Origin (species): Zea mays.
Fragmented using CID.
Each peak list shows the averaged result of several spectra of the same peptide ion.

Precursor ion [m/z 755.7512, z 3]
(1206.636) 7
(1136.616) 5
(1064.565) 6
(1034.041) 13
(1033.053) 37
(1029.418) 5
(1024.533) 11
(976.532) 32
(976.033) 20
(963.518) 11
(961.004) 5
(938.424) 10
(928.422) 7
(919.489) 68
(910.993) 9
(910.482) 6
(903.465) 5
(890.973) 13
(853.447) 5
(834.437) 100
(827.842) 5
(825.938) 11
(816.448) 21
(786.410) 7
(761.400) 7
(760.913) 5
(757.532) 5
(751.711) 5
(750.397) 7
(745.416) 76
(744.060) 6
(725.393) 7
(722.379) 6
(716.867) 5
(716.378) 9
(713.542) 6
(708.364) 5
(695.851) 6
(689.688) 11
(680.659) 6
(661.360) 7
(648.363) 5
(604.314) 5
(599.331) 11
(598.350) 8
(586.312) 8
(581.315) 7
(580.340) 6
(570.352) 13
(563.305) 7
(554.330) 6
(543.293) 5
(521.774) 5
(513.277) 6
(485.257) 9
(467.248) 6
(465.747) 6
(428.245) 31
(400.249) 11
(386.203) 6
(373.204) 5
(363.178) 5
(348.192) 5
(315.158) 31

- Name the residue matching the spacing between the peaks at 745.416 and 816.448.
  A residue mass of 71.037, that of alanine (A), matches the observed gap of 71.032.

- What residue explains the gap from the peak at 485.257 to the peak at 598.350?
  Difference 113.093, in line with leucine or isoleucine (L/I) (residue mass 113.084).

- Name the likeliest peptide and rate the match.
  SLNLGLPGAHVAATFAPPFVGTK
How sure: 99%
Other contenders: none close

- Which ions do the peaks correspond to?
  - b3, 315.158
- internal PGAH, 363.178
- y7++, 373.204
- a4, 400.249
- b4, 428.245
- b5-H2O, 467.248
- b5, 485.257
- b11-NH3++, 521.774
- a6, 570.352
- b6-H2O, 580.340
- b6-NH3, 581.315
- b6, 598.350
- y6, 648.363
- b15-H2O++, 716.378
- b15-NH3++, 716.867
- b15++, 725.393
- y7, 745.416
- b16++, 760.913
- y8, 816.448
- y17++, 834.437
- y18++, 890.973
- y19-H2O++, 910.482
- y19-H2O++ isotope, 910.993
- y19++, 919.489
- y9, 963.518
- y20++, 976.033
- y20++ isotope, 976.532
- y21-NH3++, 1024.533
- y21++, 1033.053
- y10, 1064.565
- y12, 1206.636